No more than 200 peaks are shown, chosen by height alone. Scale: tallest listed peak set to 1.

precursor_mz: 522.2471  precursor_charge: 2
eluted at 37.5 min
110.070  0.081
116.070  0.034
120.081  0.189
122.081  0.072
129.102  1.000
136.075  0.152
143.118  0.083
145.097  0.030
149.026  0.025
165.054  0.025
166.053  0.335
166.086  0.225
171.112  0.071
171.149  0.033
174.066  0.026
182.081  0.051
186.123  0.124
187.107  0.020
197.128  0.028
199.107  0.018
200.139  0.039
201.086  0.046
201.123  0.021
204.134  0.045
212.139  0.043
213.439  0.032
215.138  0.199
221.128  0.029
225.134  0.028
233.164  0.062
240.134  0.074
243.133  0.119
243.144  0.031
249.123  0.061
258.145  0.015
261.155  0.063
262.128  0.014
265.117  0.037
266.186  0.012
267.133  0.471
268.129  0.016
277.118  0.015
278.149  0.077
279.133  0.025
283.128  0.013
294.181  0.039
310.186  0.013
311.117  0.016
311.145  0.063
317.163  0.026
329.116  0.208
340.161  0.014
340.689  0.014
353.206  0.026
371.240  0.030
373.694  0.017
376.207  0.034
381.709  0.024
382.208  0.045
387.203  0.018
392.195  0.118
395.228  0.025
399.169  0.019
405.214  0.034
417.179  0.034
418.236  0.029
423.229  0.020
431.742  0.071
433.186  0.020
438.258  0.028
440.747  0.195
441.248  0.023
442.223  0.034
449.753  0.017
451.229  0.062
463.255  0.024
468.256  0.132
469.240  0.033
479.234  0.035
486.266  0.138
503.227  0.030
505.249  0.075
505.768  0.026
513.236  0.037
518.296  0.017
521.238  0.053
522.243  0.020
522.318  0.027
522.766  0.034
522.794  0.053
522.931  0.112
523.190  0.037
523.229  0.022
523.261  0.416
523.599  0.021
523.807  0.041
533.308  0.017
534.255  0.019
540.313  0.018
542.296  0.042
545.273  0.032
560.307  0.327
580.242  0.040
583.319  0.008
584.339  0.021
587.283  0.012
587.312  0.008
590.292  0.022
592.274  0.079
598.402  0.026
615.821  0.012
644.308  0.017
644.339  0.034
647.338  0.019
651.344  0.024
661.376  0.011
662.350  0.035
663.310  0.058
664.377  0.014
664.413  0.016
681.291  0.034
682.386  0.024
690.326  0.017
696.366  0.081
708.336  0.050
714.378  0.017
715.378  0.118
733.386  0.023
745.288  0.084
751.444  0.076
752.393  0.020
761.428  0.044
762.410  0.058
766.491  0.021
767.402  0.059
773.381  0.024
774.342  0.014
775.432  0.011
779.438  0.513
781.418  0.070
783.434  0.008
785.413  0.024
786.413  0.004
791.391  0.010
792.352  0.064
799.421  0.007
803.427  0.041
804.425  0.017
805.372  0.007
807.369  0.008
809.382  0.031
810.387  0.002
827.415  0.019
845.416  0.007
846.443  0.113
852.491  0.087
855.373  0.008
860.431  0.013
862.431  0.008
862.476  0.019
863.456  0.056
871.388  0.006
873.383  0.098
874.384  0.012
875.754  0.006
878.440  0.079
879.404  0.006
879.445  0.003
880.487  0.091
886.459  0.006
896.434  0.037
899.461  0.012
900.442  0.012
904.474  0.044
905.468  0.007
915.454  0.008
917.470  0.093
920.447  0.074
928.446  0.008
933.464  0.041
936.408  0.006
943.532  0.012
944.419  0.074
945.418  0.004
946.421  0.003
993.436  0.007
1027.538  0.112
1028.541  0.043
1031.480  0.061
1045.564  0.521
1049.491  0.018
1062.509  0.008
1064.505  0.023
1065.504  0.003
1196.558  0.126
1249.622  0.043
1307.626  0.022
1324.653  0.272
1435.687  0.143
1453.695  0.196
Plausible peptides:
  VAKPTSMYM[+15.9949]: 90%
Mods: oxidation on M9 | Elemental formula: C45H74N10O14S2
Assigned peaks: 166.053 -> y1 | 329.116 -> y2 | 745.288 -> y6 | 873.383 -> y7 | 944.419 -> y8 | 171.112 -> b2 | 584.339 -> b6 | 715.378 -> b7 | 878.440 -> b8 | 265.117 -> y2-CH4SO | 681.291 -> y6-CH4SO | 809.382 -> y7-CH4SO | 855.373 -> y7-H2O | 860.431 -> b8-H2O | 143.118 -> a2 | 513.236 -> parent-H2O^2 | 522.243 -> parent^2 | 136.075 -> imm(Y) | 810.387 -> y7-CH4SO iso1 | 874.384 -> y7 iso1 | 879.445 -> b8 iso1 | 945.418 -> y8 iso1 | 946.421 -> y8 iso2

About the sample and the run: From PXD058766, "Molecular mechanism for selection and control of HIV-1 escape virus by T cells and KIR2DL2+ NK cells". Organisms in this study: Homo sapiens and Human immunodeficiency virus 1. HLA class I-peptide complexes immunoprecipitated with W6/32 from infected cells, acid-eluted, RP-HPLC pre-fractionated into odd/even pools; nanoLC C18 60 min gradient, Q Exactive HF-X DDA, HCD. Conditions of this sample: strain: CD4.221-C*12:02; material: B lymphoblastoid cells; treatment: HIV-1 NL4-3 infection; genotype: virus wild type; time: 3 days post infection; extract: HLA class I peptides (W6/32 immunoprecipitation); fraction: even fraction pool. No digest: the peptides were measured without adding a protease.